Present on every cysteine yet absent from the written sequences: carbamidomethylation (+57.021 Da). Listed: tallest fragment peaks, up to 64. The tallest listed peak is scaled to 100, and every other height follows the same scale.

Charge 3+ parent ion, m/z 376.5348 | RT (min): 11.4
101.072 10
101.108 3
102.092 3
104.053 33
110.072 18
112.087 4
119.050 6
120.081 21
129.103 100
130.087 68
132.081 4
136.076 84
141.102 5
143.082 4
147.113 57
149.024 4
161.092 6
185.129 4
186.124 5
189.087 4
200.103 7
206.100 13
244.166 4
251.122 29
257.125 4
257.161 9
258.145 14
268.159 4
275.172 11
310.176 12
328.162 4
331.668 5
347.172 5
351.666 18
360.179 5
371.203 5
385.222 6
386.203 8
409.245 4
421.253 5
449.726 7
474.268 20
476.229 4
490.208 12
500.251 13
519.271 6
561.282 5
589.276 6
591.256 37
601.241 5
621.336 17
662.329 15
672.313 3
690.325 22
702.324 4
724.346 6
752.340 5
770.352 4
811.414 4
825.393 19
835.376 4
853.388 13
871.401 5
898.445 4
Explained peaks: y1 +K = 147.113 | y2 +Y = 310.176 | y3 +V = 409.245 | y6 +MRD = 811.414 | y7 +S = 898.445 | y7 2+ = 449.726 | y8 2+ +T = 500.251 | b6 2+ = 360.179 | y1-H2O = 129.103 | y1-NH3 = 130.087 | b6-NH3 = 702.324 | b6-NH3 2+ = 351.666 | a1 = 101.108 | int RDV = 371.203 | int TSMR = 476.229 | int SMRD = 490.208 | imm(M) = 104.053 | imm(R-NH3) = 112.087 | imm(Y) = 136.076
ID: KTSMRDVYK
Confidence: confident
Modifications: none
Formula: C48H82N14O15S
Calculated monoisotopic mass: 1126.5805 Da
Intensity explained: 51%
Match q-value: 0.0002
Protein match: Rab GDP dissociation inhibitor beta (Gdi2, Q61598)
Residues: 165-173
Species: Mus musculus
Neutral mass: 1126.583 Da

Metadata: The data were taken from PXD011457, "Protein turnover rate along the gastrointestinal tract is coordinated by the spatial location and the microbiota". The biological source of the sample is Mus musculus. The sample: fraction: SAX fraction pH 11. Digestion was done with trypsin. Fragmentation | HCD.